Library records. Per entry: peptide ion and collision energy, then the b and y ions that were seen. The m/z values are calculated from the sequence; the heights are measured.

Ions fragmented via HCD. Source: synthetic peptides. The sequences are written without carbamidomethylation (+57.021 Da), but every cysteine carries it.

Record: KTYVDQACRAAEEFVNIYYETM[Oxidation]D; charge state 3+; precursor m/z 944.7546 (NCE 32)
  (134.04; 0.01) = y(1)
  (230.15; 0.07) = b(2)
  (281.08; 0.98) = y(2)
  (382.13; 0.81) = y(3)
  (393.21; 0.03) = b(3)
  (492.28; 0.05) = b(4)
  (511.17; 0.08) = y(4)
  (597.29; 0.03) = b(10)^2
  (607.31; 0.11) = b(5)
  (632.81; 0.05) = b(11)^2
  (674.23; 0.13) = y(5)
  (697.33; 0.08) = b(12)^2
  (761.85; 0.39) = b(13)^2
  (806.40; 0.03) = b(7)
  (835.39; 0.61) = b(14)^2
  (837.30; 0.05) = y(6)
  (884.92; 0.42) = b(15)^2
  (933.91; 0.14) = y(15)^2
  (941.94; 1.00) = b(16)^2
  (998.48; 0.49) = b(17)^2
  (1080.01; 0.22) = b(18)^2
  (1122.54; 0.04) = b(9)
  (1161.55; 0.06) = b(19)^2
  (1226.07; 0.05) = b(20)^2
  (1393.65; 0.03) = b(12)

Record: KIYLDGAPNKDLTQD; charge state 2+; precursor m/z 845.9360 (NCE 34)
  (134.04; 0.12) = y(1)
  (242.19; 0.47) = b(2)
  (262.10; 0.62) = y(2)
  (363.15; 0.38) = y(3)
  (405.25; 0.45) = b(3)
  (476.24; 0.04) = y(4)
  (518.33; 0.30) = b(4)
  (608.32; 0.47) = b(11)^2
  (633.36; 0.51) = b(5)
  (664.86; 0.11) = b(12)^2
  (690.38; 0.07) = b(6)
  (715.39; 0.13) = b(13)^2
  (719.36; 0.28) = y(6)
  (761.42; 0.95) = b(7)
  (779.42; 0.21) = b(14)^2
  (833.40; 0.09) = y(7)
  (930.45; 1.00) = y(8)
  (972.51; 0.14) = b(9)
  (1001.49; 0.11) = y(9)
  (1058.51; 0.34) = y(10)
  (1100.61; 0.08) = b(10)
  (1173.54; 0.24) = y(11)
  (1215.64; 0.20) = b(11)
  (1286.62; 0.15) = y(12)
  (1328.72; 0.16) = b(12)
  (1429.77; 0.06) = b(13)
  (1449.69; 0.10) = y(13)

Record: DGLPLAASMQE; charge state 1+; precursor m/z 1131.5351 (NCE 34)
  (148.06; 0.34) = y(1)
  (276.12; 0.82) = y(2)
  (286.14; 0.60) = b(3)
  (383.19; 0.67) = b(4)
  (407.16; 0.30) = y(3)
  (494.19; 0.19) = y(4)
  (496.28; 0.50) = b(5)
  (565.23; 0.14) = y(5)
  (567.31; 1.00) = b(6)
  (636.27; 0.10) = y(6)
  (638.35; 0.52) = b(7)
  (725.38; 0.36) = b(8)
  (846.40; 0.76) = y(8)

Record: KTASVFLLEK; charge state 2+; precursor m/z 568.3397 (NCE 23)
  (147.11; 0.35) = y(1)
  (230.15; 0.10) = b(2)
  (276.16; 0.10) = y(2)
  (649.39; 0.07) = y(5)
  (835.49; 0.18) = y(7)
  (860.52; 0.11) = b(8)
  (906.53; 0.47) = y(8)
  (989.57; 0.32) = b(9)
  (1007.58; 1.00) = y(9)

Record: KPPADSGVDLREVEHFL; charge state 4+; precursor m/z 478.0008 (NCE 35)
  (132.10; 0.83) = y(1)
  (226.15; 0.27) = b(2)
  (255.14; 0.05) = b(5)^2
  (279.17; 0.39) = y(2)
  (323.21; 0.20) = b(3)
  (394.24; 0.33) = b(4)
  (416.23; 0.43) = y(3)
  (465.25; 0.18) = y(7)^2
  (509.27; 0.46) = b(5)
  (521.79; 0.55) = y(8)^2
  (579.30; 1.00) = y(9)^2
  (628.84; 0.21) = y(10)^2
  (653.33; 0.46) = b(7)
  (657.35; 0.35) = y(11)^2
  (700.86; 0.10) = y(12)^2
  (842.42; 0.28) = y(15)^2

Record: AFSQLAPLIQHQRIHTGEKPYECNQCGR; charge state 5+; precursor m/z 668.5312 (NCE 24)
  (175.12; 0.01) = y(1)
  (219.11; 0.97) = b(2)
  (306.14; 0.19) = b(3)
  (392.17; 0.02) = y(3)
  (434.20; 0.09) = b(4)
  (547.29; 0.14) = b(5)
  (592.23; 0.06) = y(9)^2
  (634.27; 0.03) = y(5)
  (711.66; 0.08) = y(17)^3
  (757.35; 0.19) = y(18)^3
  (799.84; 0.04) = y(13)^2
  (800.03; 0.21) = y(19)^3
  (837.73; 0.10) = y(20)^3
  (868.37; 0.04) = y(14)^2
  (875.42; 0.04) = y(21)^3
  (902.46; 0.07) = b(23)^3
  (907.77; 1.00) = y(22)^3
  (931.45; 0.34) = y(23)^3
  (969.15; 0.27) = y(24)^3
  (1183.46; 0.05) = y(9)

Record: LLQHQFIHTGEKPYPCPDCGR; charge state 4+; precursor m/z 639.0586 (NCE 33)
  (175.12; 0.09) = y(1)
  (227.18; 0.19) = b(2)
  (232.14; 0.02) = y(2)
  (302.63; 0.14) = y(5)^2
  (355.23; 0.05) = b(3)
  (382.64; 0.05) = y(6)^2
  (392.17; 0.40) = y(3)
  (431.17; 0.43) = y(7)^2
  (507.20; 0.06) = y(4)
  (509.29; 0.07) = b(8)^2
  (510.61; 0.04) = b(13)^3
  (558.58; 0.09) = y(14)^3
  (561.23; 0.07) = y(9)^2
  (564.97; 0.03) = b(14)^3
  (588.32; 0.06) = b(10)^2
  (596.27; 0.04) = y(15)^3
  (597.32; 0.03) = b(15)^3
  (604.25; 1.00) = y(5)
  (620.35; 0.06) = b(5)
  (625.28; 0.07) = y(10)^2
  (650.66; 0.05) = b(16)^3
  (687.98; 0.03) = y(17)^3
  (716.89; 0.08) = b(12)^2
  (718.31; 0.08) = y(12)^2
  (733.67; 0.19) = y(18)^3
  (764.28; 0.19) = y(6)
  (767.42; 0.16) = b(6)
  (768.83; 0.22) = y(13)^2
  (776.35; 0.06) = y(19)^3
  (837.36; 0.16) = y(14)^2
  (846.95; 0.05) = b(14)^2
  (861.33; 0.77) = y(7)
  (880.50; 0.13) = b(7)
  (893.90; 0.06) = y(15)^2
  (967.44; 0.07) = y(16)^2
  (1024.40; 0.07) = y(8)
  (1031.47; 0.07) = y(17)^2
  (1121.45; 0.28) = y(9)

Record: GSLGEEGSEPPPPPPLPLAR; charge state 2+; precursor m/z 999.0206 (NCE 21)
  (175.12; 0.03) = y(1)
  (246.16; 0.01) = y(2)
  (444.21; 0.02) = b(5)
  (456.29; 0.05) = y(4)
  (527.82; 0.02) = y(10)^2
  (573.25; 0.04) = b(6)
  (576.35; 0.42) = y(11)^2
  (630.27; 0.02) = b(7)
  (640.87; 0.01) = y(12)^2
  (666.43; 0.02) = y(6)
  (717.30; 0.05) = b(8)
  (763.48; 0.06) = y(7)
  (777.42; 0.01) = y(15)^2
  (846.35; 0.51) = b(9)
  (860.54; 0.11) = y(8)
  (870.45; 0.02) = y(17)^2
  (926.99; 0.01) = y(18)^2
  (943.40; 0.08) = b(10)
  (957.59; 0.09) = y(9)
  (1040.45; 0.04) = b(11)
  (1054.64; 0.15) = y(10)
  (1137.51; 0.05) = b(12)
  (1151.69; 1.00) = y(11)
  (1234.56; 0.03) = b(13)
  (1280.74; 0.04) = y(12)
  (1367.77; 0.01) = y(13)
  (1424.79; 0.04) = y(14)
  (1541.75; 0.02) = b(16)

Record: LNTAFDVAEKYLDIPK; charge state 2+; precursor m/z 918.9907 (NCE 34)
  (147.11; 0.11) = y(1)
  (228.13; 0.27) = b(2)
  (244.17; 1.00) = y(2)
  (329.18; 0.24) = b(3)
  (357.25; 0.14) = y(3)
  (400.22; 0.07) = b(4)
  (472.28; 0.05) = y(4)
  (547.29; 0.02) = b(5)
  (585.36; 0.04) = y(5)
  (588.34; 0.02) = y(10)^2
  (645.85; 0.02) = y(11)^2
  (662.31; 0.05) = b(6)
  (719.38; 0.06) = y(12)^2
  (740.87; 0.01) = b(13)^2
  (748.42; 0.06) = y(6)
  (754.90; 0.04) = y(13)^2
  (761.38; 0.03) = b(7)
  (805.43; 0.06) = y(14)^2
  (832.42; 0.02) = b(8)
  (862.45; 0.04) = y(15)^2
  (876.52; 0.05) = y(7)
  (961.46; 0.02) = b(9)
  (1005.56; 0.06) = y(8)
  (1076.60; 0.14) = y(9)
  (1089.56; 0.01) = b(10)
  (1175.67; 0.06) = y(10)
  (1252.62; 0.03) = b(11)
  (1290.69; 0.12) = y(11)
  (1365.70; 0.02) = b(12)
  (1437.76; 0.10) = y(12)
  (1480.73; 0.09) = b(13)
  (1508.80; 0.04) = y(13)
  (1593.82; 0.03) = b(14)
  (1609.85; 0.03) = y(14)

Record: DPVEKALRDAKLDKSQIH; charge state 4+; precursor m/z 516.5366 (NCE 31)
  (156.08; 0.77) = y(1)
  (213.09; 0.20) = b(2)
  (242.63; 0.01) = y(4)^2
  (269.16; 0.08) = y(2)
  (306.68; 0.12) = y(5)^2
  (312.16; 0.10) = b(3)
  (347.20; 0.01) = y(9)^3
  (364.19; 0.06) = y(6)^2
  (397.22; 0.02) = y(3)
  (420.73; 0.08) = y(7)^2
  (441.20; 0.05) = b(4)
  (446.26; 0.11) = b(12)^3
  (455.26; 0.05) = b(8)^2
  (475.27; 0.03) = y(12)^3
  (484.25; 0.25) = y(4)
  (484.60; 0.09) = b(13)^3
  (484.78; 0.02) = y(8)^2
  (498.95; 0.11) = y(13)^3
  (512.77; 0.22) = b(9)^2
  (520.30; 0.19) = y(9)^2
  (527.30; 0.08) = b(14)^3
  (541.65; 0.34) = y(14)^3
  (548.29; 0.01) = b(10)^2
  (556.31; 0.02) = b(15)^3
  (577.81; 0.01) = y(10)^2
  (584.66; 0.92) = y(15)^3
  (612.34; 0.27) = b(11)^2
  (612.35; 0.27) = y(5)
  (617.69; 1.00) = y(16)^3
  (636.69; 0.08) = b(17)^3
  (650.04; 0.18) = y(17)^3
  (668.88; 0.09) = b(12)^2
  (712.40; 0.02) = y(12)^2
  (726.40; 0.05) = b(13)^2
  (727.37; 0.10) = y(6)
  (747.92; 0.07) = y(13)^2
  (753.41; 0.01) = b(7)
  (790.44; 0.01) = b(14)^2
  (811.97; 0.05) = y(14)^2
  (840.46; 0.05) = y(7)
  (876.49; 0.03) = y(15)^2
  (897.99; 0.02) = b(16)^2
  (926.03; 0.01) = y(16)^2

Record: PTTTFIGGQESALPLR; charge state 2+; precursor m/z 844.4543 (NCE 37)
  (175.12; 0.24) = y(1)
  (199.11; 0.26) = b(2)
  (300.16; 0.12) = b(3)
  (385.26; 0.38) = y(3)
  (401.20; 0.13) = b(4)
  (498.34; 0.08) = y(4)
  (548.27; 0.07) = b(5)
  (569.38; 0.06) = y(5)
  (656.41; 0.21) = y(6)
  (785.45; 0.08) = y(7)
  (903.46; 0.02) = b(9)
  (913.51; 0.05) = y(8)
  (970.53; 0.24) = y(9)
  (1027.55; 1.00) = y(10)
  (1140.64; 0.46) = y(11)
  (1287.71; 0.23) = y(12)
  (1388.75; 0.13) = y(13)
  (1489.80; 0.10) = y(14)
  (1590.85; 0.04) = y(15)